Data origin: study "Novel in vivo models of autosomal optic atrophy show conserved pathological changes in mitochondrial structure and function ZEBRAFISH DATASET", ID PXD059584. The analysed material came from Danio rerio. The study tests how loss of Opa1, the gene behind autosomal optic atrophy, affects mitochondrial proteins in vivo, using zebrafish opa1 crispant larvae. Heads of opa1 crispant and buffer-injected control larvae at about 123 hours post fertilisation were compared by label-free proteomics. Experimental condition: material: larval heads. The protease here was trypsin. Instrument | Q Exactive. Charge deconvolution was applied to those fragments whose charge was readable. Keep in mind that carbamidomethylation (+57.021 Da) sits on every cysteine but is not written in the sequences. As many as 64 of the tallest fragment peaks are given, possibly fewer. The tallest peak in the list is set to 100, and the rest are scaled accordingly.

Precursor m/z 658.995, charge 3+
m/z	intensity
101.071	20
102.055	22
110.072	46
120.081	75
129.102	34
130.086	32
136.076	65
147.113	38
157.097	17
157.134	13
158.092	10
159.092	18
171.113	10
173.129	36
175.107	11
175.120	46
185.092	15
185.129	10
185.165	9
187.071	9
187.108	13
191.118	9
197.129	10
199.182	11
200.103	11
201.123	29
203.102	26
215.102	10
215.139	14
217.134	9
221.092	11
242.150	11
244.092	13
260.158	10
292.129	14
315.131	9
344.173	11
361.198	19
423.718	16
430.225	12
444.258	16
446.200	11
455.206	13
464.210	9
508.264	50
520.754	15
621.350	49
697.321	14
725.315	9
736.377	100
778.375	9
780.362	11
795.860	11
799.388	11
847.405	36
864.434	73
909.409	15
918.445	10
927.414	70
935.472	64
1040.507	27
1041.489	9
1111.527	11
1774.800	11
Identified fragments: y1 175.120; y2 361.198; y3 508.264; y4 621.350; y5 736.377; y6 864.434; y7 935.472; b2 203.102; b6 697.321; b8 927.414; b8++ 464.210; b9 1040.507; b9++ 520.754; b10 1111.527; y1-NH3 158.092; y2-NH3 344.173; y6-NH3 847.405; y6-H2O++ 423.718; y7-NH3 918.445; b2-H2O 185.092; b7-H2O 780.362; b8-H2O 909.409; b8-H2O++ 455.206; a2 175.107; internal IA-CO 157.134; internal IA 185.129; internal AQ 200.103; internal QD 244.092; internal AQD 315.131; imm(Q) 101.071; imm(E) 102.055; imm(H) 110.072; imm(F) 120.081; imm(W) 159.092
Putative peptide: TTTQHQTEIAQDIFWR - 0.99
Calculated mass: 1973.9595 Da; Intensity explained: 66%; Bond coverage: 10 of 15; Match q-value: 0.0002; Precursor neutral mass: 1973.963 Da; Order taken from the database: T3-Q6, T7-E8